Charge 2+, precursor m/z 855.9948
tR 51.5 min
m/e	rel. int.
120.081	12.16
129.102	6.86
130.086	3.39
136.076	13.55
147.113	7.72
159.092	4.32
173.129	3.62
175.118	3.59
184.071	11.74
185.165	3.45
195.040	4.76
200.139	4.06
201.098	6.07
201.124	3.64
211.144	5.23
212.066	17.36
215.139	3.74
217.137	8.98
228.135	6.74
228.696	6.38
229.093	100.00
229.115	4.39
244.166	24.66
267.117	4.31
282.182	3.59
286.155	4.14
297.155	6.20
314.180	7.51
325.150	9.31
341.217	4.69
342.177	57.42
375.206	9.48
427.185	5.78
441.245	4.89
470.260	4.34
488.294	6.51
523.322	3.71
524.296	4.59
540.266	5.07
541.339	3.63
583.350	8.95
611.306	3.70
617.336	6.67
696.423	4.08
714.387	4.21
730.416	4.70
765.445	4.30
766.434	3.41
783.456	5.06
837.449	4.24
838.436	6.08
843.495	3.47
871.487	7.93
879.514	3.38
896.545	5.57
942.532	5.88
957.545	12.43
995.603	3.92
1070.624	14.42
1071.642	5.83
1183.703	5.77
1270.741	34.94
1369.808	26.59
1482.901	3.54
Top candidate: NNIVSLINLLELMPK (50%); alternatively NNLVSLINLLELMPK (50%)
Mass alone cannot separate the I and L versions.
Interpreted peaks (first sequence): y1-H2O = 129.102 | y1-NH3 = 130.086 | y1 = 147.113 | internal-SL-CO = 173.129 | internal-NI-CO = 200.139 | a2 = 201.098 | internal-SL = 201.124 | b2-NH3 = 212.066 | internal-NI = 228.135 | b2 = 229.093 | y2 = 244.166 | a3 = 314.180 | b3-NH3 = 325.150 | internal-LIN = 341.217 | b3 = 342.177 | y3 = 375.206 | b4 = 441.245 | internal-NLLE = 470.260 | y4 = 488.294 | y10-H2O²⁺ = 583.350 | y5 = 617.336 | y6 = 730.416 | y7 = 843.495 | y8 = 957.545 | y9 = 1070.624 | y10 = 1183.703 | y11 = 1270.741 | y12 = 1369.808 | y13 = 1482.901

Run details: Peptides were generated by digestion with trypsin. Note that the data were acquired on Q Exactive HF with HCD fragmentation.